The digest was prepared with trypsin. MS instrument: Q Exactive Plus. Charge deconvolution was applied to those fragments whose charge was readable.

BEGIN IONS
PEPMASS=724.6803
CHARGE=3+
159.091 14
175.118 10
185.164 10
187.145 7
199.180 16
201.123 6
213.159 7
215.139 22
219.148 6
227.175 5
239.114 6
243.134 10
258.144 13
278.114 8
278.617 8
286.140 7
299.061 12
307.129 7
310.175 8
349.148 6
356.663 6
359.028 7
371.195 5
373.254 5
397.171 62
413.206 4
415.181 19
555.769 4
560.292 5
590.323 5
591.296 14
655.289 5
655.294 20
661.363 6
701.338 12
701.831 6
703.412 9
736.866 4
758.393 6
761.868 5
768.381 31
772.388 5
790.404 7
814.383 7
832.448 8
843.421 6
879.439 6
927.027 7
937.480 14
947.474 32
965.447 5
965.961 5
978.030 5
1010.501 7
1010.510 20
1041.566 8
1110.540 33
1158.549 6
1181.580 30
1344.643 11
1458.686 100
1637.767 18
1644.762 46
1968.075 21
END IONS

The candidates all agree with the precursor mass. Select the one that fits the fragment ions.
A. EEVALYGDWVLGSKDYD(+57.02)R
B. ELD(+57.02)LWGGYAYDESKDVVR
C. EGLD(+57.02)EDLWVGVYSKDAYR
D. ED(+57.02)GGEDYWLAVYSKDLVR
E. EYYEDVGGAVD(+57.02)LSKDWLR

B, i.e. ELD(+57.02)LWGGYAYDESKDVVR. Matched b and y fragment ions: 2 for A, 17 for B, 1 for C, 1 for D and 1 for E.

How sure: 0.90
Peak labels: {"immonium W": 159.091, "y1": 175.118, "a2": 215.139, "b2": 243.134, "internal-LD(+57.02)-CO": 258.144, "internal-GGY": 278.114, "internal-LD(+57.02)": 286.140, "internal-GGYA": 349.148, "y3": 373.254, "b3-H2O": 397.171, "b3": 415.181, "y9++": 555.769, "y10++": 591.296, "y12++": 701.338, "y6": 703.412, "y14-NH3++": 814.383, "y7": 832.448, "y15++": 879.439, "y8": 947.474, "y16++": 965.447, "y9": 1110.540, "y10": 1181.580, "y11": 1344.643, "y13": 1458.686, "y14": 1644.762}